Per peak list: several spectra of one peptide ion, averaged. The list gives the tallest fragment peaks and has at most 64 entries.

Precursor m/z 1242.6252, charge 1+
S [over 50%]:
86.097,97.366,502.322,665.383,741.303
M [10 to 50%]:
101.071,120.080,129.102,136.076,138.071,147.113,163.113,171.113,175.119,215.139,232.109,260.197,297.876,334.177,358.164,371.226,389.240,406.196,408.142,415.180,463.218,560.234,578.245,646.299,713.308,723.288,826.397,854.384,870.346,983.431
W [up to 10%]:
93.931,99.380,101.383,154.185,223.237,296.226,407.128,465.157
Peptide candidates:
1. YGIEDYLEIK: 99%
Monoisotopic mass: 1241.6180 Da
Bonds covered: 7 of 9
Protein match: Succinate-semialdehyde dehydrogenase [NADP(+)] GabD (gabD, P25526)
Protein positions: 467-476
Residues whose order the peaks leave open: Y1-I3
Explained peaks: 86.097: immonium L/I; 129.102: y1-H2O; 136.076: immonium Y; 147.113: y1; 171.113: int. GI; 260.197: y2; 334.177: b3; 358.164: int. IED; 371.226: y3-H2O; 389.240: y3; 406.196: int. YLE; 408.142: int. EDY; 415.180: int. GIED; 463.218: b4; 502.322: y4; 560.234: b5-H2O; 578.245: b5; 665.383: y5; 713.308: a6; 723.288: b6-H2O; 741.303: b6; 826.397: a7; 854.384: b7; 983.431: b8

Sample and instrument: The analysed material came from Escherichia coli. MS2 fragmentation method: HCD.